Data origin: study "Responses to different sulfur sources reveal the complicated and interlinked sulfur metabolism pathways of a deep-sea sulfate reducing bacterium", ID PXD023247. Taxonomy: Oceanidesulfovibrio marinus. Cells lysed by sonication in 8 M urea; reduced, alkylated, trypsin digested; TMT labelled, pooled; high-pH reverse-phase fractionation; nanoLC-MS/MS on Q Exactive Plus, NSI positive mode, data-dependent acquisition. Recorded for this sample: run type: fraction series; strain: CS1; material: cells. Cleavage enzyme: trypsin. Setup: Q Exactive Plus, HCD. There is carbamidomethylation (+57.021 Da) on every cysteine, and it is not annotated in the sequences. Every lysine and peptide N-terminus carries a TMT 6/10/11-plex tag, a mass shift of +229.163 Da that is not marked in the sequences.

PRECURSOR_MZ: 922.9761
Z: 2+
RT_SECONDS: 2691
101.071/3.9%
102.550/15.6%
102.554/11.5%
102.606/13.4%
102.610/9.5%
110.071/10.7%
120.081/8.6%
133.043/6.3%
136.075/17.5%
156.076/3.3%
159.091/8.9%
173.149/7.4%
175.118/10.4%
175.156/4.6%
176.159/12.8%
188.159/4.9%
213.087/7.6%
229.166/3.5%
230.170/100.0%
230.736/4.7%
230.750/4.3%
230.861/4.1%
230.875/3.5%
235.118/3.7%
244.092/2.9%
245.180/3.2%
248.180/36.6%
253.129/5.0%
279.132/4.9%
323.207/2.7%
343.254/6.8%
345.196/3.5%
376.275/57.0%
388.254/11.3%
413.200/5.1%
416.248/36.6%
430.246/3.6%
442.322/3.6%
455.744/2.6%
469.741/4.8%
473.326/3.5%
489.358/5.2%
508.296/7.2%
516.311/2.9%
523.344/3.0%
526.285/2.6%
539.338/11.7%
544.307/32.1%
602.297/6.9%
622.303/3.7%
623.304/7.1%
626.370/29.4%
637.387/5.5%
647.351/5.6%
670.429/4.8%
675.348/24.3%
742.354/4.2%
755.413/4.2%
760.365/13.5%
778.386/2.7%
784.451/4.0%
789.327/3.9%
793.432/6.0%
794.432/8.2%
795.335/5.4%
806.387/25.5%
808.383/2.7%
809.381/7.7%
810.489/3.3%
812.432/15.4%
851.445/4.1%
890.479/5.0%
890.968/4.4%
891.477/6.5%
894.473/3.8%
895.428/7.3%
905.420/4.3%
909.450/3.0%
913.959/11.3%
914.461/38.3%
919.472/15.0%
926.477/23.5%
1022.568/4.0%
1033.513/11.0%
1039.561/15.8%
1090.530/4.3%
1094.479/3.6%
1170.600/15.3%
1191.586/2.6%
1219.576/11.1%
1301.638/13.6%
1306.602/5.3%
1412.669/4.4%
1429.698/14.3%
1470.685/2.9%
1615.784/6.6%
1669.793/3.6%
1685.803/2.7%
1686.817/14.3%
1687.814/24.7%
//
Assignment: WQMMINGESYK
Assignment confidence: 99%
Mods: only the fixed ones; Calculated mass: 1843.9367 Da; Error: +0.5 ppm; Share of listed intensity explained: 56%; Species: Oceanidesulfovibrio marinus; Observed mass: 1843.938 Da
Assignments: intact tag (230.170) | y1 (376.275) | precursor-NH3^2 (914.461) | b1 (416.248) | b2 (544.307) | y3 (626.370) | b4 (806.387) | b3 (675.348) | y6 (926.477) | immonium Y (136.075) | y7 (1039.561) | y5 (812.432) | y8 (1170.600) | b5 (919.472) | y10 (1429.698) | y9 (1301.638) | y2 (539.338) | a1 (388.254) | b8 (1219.576) | b6 (1033.513) | immonium W (159.091) | a5 (891.477) | a3 (647.351) | b9 (1306.602) | y10-NH3 (1412.669) | b7 (1090.530) | y4 (755.413) | immonium Q (101.071) | y6-NH3 (909.450) | a2 (516.311) | a8 (1191.586)
Another precursor seems to contribute: DDGYDIADYM[Oxidation]DINPDYGTLK/3 at m/z 923.44, with y2 (489.358) | b5 (795.335) | y5 (810.489) | y7 (1022.568) | b8 (1094.479)